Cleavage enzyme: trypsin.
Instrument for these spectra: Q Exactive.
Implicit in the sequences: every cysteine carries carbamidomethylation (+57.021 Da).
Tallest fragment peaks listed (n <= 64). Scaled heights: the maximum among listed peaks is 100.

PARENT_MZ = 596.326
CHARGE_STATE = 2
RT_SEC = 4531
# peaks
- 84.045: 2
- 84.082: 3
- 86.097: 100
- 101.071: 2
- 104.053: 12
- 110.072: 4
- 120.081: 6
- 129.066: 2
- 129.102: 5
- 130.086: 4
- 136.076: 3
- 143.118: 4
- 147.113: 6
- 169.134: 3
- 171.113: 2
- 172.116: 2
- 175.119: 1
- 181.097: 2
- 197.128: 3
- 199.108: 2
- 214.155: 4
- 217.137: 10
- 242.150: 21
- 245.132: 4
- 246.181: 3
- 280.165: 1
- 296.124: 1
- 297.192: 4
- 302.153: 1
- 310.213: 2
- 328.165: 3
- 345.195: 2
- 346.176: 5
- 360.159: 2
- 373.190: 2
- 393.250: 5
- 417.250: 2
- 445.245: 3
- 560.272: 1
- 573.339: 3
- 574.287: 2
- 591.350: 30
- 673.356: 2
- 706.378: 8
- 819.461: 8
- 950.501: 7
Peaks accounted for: y1 +K (147.113) | y2 +V (246.181) | y3 +F (393.250) | y5 +PT (591.350) | y6 +D (706.378) | y7 +L (819.461) | y8 +M (950.501) | b2 +AG (129.066) | b3 +I (242.150) | b4 +M (373.190) | y1-H2O (129.102) | y1-NH3 (130.086) | y5-H2O (573.339) | a2 (101.071) | a3 (214.155) | a4 (345.195) | GI-CO internal (143.118) | GI internal (171.113) | PT-H2O internal (181.097) | PT internal (199.108) | IM-CO internal (217.137) | IM internal (245.132) | GIM internal (302.153) | PTF-H2O internal (328.165) | PTF internal (346.176) | MLD internal (360.159) | PTFV internal (445.245) | imm K-NH3 (84.082) | imm L/I (86.097) | imm M (104.053) | imm F (120.081)
First choice: AGIMLDPTFVK
Confidence in the match: 0.99
Other candidates: -
Chemical formula: C55H90N12O15S | Explained intensity: 89% | Precursor neutral mass: 1190.637 Da